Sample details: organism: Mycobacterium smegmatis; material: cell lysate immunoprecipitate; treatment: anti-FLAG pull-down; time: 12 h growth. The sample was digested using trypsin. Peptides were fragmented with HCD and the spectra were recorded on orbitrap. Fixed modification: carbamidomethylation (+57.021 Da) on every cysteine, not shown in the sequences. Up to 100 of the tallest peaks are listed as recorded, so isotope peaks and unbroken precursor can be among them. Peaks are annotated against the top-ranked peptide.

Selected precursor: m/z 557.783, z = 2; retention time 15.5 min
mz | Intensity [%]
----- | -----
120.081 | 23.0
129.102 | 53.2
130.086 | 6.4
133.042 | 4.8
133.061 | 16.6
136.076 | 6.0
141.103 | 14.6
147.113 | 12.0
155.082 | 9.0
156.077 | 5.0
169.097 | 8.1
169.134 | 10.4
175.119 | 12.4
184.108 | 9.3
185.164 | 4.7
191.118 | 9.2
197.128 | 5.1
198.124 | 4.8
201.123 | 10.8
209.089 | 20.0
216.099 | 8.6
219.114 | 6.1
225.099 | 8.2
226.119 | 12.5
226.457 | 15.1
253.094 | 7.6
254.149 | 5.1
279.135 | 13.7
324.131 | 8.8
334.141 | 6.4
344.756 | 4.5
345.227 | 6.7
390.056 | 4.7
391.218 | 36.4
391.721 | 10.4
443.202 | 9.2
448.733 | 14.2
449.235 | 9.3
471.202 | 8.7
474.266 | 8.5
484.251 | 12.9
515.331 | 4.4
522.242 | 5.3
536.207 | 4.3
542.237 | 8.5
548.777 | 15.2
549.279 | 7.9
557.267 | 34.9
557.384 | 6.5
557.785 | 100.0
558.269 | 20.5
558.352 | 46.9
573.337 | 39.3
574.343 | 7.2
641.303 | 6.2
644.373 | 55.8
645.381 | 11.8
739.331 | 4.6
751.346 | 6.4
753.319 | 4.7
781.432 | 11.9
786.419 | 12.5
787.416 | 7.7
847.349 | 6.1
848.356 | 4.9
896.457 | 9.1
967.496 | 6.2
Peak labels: 120.081 [immonium F]; 175.119 [y(1)]; 191.118 [a(2)]; 219.114 [b(2)]; 225.099 [int(DH-28)]; 253.094 [int(DH)]; 324.131 [int(ADH)]; 334.141 [b(3)]; 345.227 [y(3)]; 391.218 [y(7)^2+]; 391.721 [y(7)^2+ isotope]; 443.202 [a(4)]; 448.733 [y(8)^2+]; 449.235 [y(8)^2+ isotope]; 471.202 [b(4)]; 474.266 [y(4)]; 484.251 [y(9)^2+]; 542.237 [b(5)]; 548.777 [precursor-18^2+]; 549.279 [precursor-18^2+ isotope]; 557.785 [precursor^2+]; 573.337 [y(5)]; 574.343 [y(5) isotope]; 641.303 [b(6)]; 644.373 [y(6)]; 645.381 [y(6) isotope]; 781.432 [y(7)]; 896.457 [y(8)]; 967.496 [y(9)]
Peptide call: FADHAVEVAR - firm
Modified residues: none
Bonds covered: 8 of 9